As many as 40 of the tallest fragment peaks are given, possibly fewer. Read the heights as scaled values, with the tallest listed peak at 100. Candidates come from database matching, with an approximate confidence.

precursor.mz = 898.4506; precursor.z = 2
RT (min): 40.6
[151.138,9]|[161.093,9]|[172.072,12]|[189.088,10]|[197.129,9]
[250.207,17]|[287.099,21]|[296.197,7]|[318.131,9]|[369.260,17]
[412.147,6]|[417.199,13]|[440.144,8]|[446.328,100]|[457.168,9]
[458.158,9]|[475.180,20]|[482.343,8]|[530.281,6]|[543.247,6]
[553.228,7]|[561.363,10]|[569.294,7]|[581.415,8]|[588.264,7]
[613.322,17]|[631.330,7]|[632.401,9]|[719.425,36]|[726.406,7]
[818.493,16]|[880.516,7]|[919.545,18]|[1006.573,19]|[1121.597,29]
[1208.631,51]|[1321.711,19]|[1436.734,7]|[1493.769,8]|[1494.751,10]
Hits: {"TSNGDLSDSTVSADPVVK[Label:2H(4)]": "99%"}
Modifications: a SILAC label on K18
Molecular formula: C73H118[2H]4N20O32
Monoisotopic mass: 1794.8785 Da
Matched intensity: 73%
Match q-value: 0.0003
Source protein: WASH complex subunit 4 (WASHC4, Q2M389)
Protein positions: 1156-1173
Protein's organism: Homo sapiens
Precursor neutral mass: 1794.887 Da
Annotation:
[151.138,9] [y1]|[161.093,9] [a2]|[172.072,12] [int. NG]|[189.088,10] [b2]|[197.129,9] [int. PV]
[250.207,17] [y2]|[287.099,21] [int. NGD]|[296.197,7] [int. PVV]|[318.131,9] [none]|[369.260,17] [none]
[412.147,6] [none]|[417.199,13] [none]|[440.144,8] [none]|[446.328,100] [y4]|[457.168,9] [b5-H2O]
[458.158,9] [b5-NH3]|[475.180,20] [b5]|[482.343,8] [none]|[530.281,6] [none]|[543.247,6] [none]
[553.228,7] [none]|[561.363,10] [none]|[569.294,7] [none]|[581.415,8] [none]|[588.264,7] [b6]
[613.322,17] [none]|[631.330,7] [none]|[632.401,9] [none]|[719.425,36] [y7]|[726.406,7] [none]
[818.493,16] [y8]|[880.516,7] [none]|[919.545,18] [y9]|[1006.573,19] [y10]|[1121.597,29] [y11]
[1208.631,51] [y12]|[1321.711,19] [y13]|[1436.734,7] [y14]|[1493.769,8] [y15]|[1494.751,10] [none]

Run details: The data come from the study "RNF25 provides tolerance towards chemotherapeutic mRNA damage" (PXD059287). Species: Homo sapiens. Recorded for this sample: strain: HAP1; material: cells; dose: 5 µM; time: 4 hours; extract: diGly (ubiquitin remnant) peptide enrichment. Proteins were cut into peptides with trypsin. Fragmentation was carried out by HCD, with Q Exactive Plus as the instrument.